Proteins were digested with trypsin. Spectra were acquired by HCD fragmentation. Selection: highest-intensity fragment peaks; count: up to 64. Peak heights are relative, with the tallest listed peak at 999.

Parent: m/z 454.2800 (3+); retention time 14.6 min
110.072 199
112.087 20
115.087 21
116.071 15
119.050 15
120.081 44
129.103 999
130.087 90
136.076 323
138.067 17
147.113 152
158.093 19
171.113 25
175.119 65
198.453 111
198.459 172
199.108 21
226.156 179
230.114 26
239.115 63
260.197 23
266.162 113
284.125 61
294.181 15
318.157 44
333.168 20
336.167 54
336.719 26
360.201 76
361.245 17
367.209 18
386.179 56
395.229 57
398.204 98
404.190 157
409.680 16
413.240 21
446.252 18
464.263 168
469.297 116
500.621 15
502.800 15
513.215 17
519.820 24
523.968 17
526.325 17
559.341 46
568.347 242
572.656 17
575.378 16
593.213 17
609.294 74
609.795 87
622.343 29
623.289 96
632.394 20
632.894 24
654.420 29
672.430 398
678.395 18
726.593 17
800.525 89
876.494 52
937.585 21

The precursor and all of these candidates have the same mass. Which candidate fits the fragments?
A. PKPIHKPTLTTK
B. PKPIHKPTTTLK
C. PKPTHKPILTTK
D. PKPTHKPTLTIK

(D)
b and y ions matched to peaks: 5 for A, 7 for B, 11 for C and 13 for D.

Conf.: 0.90
Peak annotations: y1-H2O (129.103); y6 (672.430); y10²⁺ (568.347); imm(H) (110.072); b2 (226.156); int. KPTH (464.263); y1 (147.113); y8²⁺ (469.297); y1-NH3 (130.087); y7 (800.525); int. PTH (336.167); y10-H2O²⁺ (559.341); int. PTH-H2O (318.157); y6-H2O (654.420); y6²⁺ (336.719); y9²⁺ (519.820); y11²⁺ iso1 (632.894); y2 (260.197); int. PTLT (413.240); y8 (937.585); y11²⁺ (632.394); int. THK (367.209); y3 (361.245); int. PTLTI (526.325); y5 (575.378)